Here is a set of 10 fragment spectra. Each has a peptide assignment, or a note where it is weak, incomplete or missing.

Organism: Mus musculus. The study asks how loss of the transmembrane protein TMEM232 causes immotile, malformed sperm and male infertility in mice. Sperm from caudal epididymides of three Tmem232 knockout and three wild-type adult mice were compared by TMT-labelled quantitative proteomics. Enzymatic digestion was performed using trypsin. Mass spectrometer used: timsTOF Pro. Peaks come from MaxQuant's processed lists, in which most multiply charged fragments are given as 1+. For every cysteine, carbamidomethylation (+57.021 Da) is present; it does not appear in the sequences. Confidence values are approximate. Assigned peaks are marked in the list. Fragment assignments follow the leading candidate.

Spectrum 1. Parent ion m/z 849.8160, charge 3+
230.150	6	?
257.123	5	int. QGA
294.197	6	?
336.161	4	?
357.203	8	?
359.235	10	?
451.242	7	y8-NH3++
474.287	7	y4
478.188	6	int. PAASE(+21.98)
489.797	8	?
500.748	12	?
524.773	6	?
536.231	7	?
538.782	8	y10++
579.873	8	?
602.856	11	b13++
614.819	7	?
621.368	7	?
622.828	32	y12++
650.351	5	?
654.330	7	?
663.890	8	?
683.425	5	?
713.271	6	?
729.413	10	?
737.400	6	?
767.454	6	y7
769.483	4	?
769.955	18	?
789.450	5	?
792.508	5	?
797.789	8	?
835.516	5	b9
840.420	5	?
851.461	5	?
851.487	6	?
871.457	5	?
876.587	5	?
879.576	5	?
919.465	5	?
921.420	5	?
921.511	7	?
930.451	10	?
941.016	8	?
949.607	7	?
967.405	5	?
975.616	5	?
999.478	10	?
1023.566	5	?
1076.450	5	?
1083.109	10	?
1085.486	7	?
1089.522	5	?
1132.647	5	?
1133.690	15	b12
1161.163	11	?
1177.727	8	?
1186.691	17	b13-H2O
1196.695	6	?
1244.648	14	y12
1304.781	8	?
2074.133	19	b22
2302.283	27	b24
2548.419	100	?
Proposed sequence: GVAGALRPLLQGAVPAASEPPVLDVK plus a sodium ion in place of a proton (+21.982 Da), site not determined [0.40]
Measured neutral mass: 2546.426 Da

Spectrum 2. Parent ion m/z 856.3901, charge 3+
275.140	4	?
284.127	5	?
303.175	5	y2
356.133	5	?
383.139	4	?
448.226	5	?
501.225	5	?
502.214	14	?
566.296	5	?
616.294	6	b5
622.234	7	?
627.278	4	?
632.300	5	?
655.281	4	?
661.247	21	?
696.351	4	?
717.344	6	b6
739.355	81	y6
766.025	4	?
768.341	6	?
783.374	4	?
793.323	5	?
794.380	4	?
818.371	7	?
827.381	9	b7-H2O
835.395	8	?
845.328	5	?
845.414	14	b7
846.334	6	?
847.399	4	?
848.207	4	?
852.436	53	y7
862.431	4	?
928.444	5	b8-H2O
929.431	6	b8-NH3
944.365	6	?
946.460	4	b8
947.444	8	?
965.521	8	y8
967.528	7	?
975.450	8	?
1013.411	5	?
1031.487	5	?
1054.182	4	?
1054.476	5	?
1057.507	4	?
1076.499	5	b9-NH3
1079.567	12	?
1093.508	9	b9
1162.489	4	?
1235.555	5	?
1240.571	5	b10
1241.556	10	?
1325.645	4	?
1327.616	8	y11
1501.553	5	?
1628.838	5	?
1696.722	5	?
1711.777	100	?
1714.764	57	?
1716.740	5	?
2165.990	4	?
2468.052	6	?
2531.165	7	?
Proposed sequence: FPEELTQTFM(+15.99)SCN(+0.98)LITGMFQR [0.40] or FPEELTQTFM(+15.99)SCNLITGMFQR selected as M+1 [0.10]
Measured neutral mass: 2566.148 Da

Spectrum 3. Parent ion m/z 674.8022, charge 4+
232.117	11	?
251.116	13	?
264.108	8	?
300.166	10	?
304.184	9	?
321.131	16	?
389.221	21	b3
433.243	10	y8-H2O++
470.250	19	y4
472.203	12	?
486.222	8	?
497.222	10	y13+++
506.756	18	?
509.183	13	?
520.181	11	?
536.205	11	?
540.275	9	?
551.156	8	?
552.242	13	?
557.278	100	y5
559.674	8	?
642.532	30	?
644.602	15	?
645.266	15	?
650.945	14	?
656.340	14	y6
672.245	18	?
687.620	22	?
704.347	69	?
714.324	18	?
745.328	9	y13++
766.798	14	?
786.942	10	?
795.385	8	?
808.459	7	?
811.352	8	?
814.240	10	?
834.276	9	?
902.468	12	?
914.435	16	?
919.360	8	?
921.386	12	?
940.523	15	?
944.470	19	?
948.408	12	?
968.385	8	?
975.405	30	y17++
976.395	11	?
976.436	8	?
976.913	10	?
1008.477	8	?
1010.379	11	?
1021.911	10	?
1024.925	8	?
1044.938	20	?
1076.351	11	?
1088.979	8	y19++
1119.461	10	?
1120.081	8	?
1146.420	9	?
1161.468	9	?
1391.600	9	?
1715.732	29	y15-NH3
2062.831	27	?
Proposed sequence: LQFMVQGCENMCPSMNLVSHGTR [0.40]
Measured neutral mass: 2695.180 Da

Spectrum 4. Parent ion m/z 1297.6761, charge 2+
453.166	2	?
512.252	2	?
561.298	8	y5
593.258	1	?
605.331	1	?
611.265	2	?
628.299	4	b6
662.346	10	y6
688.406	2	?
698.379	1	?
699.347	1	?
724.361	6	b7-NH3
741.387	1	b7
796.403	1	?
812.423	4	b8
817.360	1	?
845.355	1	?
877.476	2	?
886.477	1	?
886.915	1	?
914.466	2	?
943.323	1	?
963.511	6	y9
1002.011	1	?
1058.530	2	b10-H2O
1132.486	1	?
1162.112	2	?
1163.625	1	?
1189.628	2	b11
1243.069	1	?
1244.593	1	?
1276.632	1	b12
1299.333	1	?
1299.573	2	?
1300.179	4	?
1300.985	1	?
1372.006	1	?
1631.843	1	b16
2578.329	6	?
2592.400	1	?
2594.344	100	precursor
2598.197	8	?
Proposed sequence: ANSQNILATYLSGAQVSTITPTSTR [0.90]
Modifications: none | Error: +1.1 ppm | Explained intensity: 72% | Bonds covered: 8 of 24 | Species: Mus musculus | Measured neutral mass: 2593.338 Da

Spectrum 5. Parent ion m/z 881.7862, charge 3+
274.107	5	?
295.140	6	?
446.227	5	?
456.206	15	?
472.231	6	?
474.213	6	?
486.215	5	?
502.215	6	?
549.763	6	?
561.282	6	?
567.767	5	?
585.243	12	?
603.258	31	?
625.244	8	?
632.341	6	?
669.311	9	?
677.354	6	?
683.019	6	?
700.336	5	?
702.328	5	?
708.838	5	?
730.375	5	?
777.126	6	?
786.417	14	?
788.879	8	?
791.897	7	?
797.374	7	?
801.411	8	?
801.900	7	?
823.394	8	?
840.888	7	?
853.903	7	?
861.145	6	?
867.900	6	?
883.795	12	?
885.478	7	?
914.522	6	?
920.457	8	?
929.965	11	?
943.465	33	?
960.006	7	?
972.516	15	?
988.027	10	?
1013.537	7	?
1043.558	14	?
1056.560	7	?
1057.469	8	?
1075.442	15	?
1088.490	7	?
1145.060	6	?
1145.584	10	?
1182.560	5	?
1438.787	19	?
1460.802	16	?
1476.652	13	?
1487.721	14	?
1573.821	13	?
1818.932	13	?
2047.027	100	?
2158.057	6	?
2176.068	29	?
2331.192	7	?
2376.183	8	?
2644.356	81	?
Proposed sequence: no reliable match
Measured neutral mass: 2642.337 Da

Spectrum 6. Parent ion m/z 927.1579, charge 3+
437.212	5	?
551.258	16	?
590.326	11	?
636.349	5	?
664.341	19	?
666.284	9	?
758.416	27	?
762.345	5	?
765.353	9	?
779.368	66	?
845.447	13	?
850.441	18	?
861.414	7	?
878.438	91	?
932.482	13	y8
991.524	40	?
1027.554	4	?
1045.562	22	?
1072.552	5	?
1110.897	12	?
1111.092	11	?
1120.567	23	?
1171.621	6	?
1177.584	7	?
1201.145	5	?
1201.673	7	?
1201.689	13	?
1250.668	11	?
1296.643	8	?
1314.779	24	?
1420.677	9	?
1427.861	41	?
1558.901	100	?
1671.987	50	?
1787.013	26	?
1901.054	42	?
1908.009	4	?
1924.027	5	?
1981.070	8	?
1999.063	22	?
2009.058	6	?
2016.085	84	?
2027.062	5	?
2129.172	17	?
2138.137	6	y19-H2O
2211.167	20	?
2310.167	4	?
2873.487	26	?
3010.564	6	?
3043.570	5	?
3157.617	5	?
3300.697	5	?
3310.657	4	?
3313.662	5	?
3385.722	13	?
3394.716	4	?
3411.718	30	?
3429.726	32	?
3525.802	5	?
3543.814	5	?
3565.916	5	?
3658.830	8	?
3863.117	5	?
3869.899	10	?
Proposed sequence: PGAISTPVKHVDDHPPKAVEEVTVEK [0.20] or D(-18.01)GMVFLADVLKSNTTLEVLDLSFNR [0.05]
Measured neutral mass: 2778.452 Da

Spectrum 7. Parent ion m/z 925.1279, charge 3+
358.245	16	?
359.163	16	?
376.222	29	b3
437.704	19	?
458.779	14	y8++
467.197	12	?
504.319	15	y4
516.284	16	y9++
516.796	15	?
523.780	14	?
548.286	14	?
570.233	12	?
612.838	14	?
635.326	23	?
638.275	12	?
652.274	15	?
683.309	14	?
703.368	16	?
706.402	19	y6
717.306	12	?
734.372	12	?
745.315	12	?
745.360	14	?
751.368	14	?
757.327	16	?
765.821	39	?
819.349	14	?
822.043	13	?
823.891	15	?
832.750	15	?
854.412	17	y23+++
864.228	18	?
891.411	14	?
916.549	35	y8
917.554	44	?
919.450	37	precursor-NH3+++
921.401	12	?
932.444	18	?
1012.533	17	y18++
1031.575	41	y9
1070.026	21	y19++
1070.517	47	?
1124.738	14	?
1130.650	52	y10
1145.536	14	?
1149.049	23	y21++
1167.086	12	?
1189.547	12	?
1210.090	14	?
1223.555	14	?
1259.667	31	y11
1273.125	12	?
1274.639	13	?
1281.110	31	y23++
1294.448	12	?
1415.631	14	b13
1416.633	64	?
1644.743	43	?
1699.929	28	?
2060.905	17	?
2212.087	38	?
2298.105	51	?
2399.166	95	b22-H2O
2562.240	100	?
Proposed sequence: IVYTSADGTEINEVEVDPITTFPLK and a sodium ion in place of a proton (+21.982 Da), position not fixed by the fragments [0.90]
Species: Mus musculus | Measured neutral mass: 2772.362 Da

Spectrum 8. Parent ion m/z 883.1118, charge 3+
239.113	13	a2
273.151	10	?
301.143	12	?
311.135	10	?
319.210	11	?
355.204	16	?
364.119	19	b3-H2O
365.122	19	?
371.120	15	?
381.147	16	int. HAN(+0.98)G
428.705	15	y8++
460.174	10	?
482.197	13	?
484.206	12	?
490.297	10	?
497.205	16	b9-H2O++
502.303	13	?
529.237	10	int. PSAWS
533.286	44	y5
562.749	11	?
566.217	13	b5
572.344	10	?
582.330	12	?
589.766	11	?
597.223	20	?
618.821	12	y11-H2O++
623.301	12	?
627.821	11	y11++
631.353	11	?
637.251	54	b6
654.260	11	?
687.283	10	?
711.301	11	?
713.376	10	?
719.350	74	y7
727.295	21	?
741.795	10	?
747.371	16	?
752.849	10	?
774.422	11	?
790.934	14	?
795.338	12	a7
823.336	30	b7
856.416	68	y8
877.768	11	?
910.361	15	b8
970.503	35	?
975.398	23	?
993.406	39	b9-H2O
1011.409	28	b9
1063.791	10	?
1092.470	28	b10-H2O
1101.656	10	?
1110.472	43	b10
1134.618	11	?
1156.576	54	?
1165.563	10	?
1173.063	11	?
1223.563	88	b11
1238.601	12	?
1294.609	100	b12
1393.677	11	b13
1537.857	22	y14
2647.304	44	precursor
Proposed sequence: HEDPSAWSTVLAVVWLHAN(+0.98)GTDLK [0.90]
Modifications: deamidation on N19 | Error: +2.2 ppm | Explained intensity: 60% | Bonds covered: 12 of 23 | Species: Mus musculus | Measured neutral mass: 2646.314 Da

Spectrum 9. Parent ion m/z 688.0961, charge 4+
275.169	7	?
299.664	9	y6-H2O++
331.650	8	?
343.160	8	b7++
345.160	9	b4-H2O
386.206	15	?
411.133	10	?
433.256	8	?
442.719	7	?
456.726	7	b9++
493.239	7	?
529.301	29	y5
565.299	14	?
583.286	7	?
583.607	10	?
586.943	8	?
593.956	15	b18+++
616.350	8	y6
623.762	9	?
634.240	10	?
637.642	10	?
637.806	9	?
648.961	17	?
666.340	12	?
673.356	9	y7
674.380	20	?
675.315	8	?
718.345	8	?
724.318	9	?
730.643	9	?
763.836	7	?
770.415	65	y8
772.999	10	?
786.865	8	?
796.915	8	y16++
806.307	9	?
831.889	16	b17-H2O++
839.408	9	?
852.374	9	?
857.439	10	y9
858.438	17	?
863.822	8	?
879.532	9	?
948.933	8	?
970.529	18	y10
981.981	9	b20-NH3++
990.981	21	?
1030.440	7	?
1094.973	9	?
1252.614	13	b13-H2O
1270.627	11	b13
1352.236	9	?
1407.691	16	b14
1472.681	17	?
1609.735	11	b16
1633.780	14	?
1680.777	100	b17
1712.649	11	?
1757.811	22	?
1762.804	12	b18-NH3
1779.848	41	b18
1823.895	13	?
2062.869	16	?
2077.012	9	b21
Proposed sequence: HPGAHQGNLASSLHSN(+0.98)AVISPGSPSLGR [0.85]
Modifications: deamidation on N16 | Error: -5.0 ppm | Explained intensity: 49% | Bonds covered: 13 of 27 | Species: Mus musculus | Measured neutral mass: 2748.355 Da

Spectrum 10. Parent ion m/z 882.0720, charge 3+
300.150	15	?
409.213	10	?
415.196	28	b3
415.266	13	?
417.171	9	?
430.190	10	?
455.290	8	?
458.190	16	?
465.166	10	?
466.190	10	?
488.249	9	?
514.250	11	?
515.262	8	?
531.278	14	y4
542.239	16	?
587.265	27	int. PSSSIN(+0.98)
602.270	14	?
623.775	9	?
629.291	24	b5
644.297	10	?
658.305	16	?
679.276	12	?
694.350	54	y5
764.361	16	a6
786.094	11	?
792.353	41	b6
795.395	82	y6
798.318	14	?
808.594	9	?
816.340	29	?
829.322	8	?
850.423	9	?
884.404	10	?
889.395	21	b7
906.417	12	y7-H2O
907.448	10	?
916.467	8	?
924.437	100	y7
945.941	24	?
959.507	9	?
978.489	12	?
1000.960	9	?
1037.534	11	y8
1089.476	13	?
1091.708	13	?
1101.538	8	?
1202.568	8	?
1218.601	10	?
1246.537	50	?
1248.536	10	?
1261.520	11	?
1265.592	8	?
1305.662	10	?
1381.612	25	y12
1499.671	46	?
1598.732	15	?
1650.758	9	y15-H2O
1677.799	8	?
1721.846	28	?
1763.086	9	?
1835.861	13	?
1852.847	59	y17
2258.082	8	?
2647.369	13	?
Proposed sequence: WIDVDYPSSSIN(+0.98)GGDIETYENIR [0.85]
Modifications: deamidation on N12 | Error: -1.3 ppm | Explained intensity: 45% | Bonds covered: 10 of 22 | Species: Mus musculus | Measured neutral mass: 2643.194 Da